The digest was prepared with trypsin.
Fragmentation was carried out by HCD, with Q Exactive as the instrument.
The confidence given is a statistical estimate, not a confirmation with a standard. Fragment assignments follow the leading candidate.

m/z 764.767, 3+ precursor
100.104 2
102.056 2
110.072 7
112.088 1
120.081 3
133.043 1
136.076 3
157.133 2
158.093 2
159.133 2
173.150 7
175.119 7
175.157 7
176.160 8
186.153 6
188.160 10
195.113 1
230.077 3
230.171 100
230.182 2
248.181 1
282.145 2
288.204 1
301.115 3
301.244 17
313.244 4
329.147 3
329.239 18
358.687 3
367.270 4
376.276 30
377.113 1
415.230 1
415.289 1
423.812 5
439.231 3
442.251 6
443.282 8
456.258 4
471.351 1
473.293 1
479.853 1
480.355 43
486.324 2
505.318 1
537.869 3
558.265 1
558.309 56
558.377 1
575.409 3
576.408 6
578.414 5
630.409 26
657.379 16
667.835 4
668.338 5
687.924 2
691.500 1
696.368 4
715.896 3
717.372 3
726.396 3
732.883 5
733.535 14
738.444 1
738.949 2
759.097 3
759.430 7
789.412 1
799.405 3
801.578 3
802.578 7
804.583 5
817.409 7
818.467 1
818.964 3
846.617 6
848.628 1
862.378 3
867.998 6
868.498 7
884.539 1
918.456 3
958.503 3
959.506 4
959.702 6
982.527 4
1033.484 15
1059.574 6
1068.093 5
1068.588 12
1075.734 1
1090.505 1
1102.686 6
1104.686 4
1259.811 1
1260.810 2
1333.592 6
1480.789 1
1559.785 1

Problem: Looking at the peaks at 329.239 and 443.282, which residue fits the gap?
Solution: The gap comes to 114.043. The residue that fits is asparagine (N), residue mass 114.043.

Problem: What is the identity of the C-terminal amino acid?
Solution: The residue is lysine (K).

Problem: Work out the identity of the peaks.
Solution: 133.043 [Imm-C(cam)], 230.077 [int ND], 230.171 [cleaved tag], 301.115 [int N(deam)GQ], 301.244 [a1], 329.147 [int NDV], 329.239 [b1], 367.270 [y2²⁺], 376.276 [y1], 377.113 [int C(cam)TN(deam)], 415.289 [a2], 423.812 [y3²⁺], 443.282 [b2], 471.351 [int IK(tmt)], 480.355 [y4²⁺], 537.869 [y5²⁺], 558.309 [b3], 630.409 [y7²⁺], 657.379 [b4], 687.924 [y8²⁺], 733.535 [y2], 738.444 [y9²⁺], 738.949 [y9²⁺+i], 759.097 [p-NH3³⁺], 759.430 [p-NH3³⁺+i], 789.412 [a5], 799.405 [b5-H2O], 817.409 [b5], 818.467 [y10²⁺], 846.617 [y3], 867.998 [y11²⁺], 868.498 [y11²⁺+i], 918.456 [b6], 959.702 [y4], 982.527 [y13²⁺], 1033.484 [b7], 1090.505 [b8], 1259.811 [y7], 1260.810 [y7+i], 1333.592 [b10]

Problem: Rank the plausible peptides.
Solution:
- (tmt)-VNDVC(cam)TN(deam)GQDLIK(tmt)K(tmt) | 0.99

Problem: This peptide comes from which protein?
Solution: Spectrin alpha chain, non-erythrocytic 1 (Sptan1, P16546), residues 1926 to 1939.

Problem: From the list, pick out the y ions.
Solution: y1, y2, y3, y4, y5, y7, y8, y9, y10, y11 and y13.

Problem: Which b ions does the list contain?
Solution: b1, b2, b3, b4, b5, b6, b7, b8 and b10.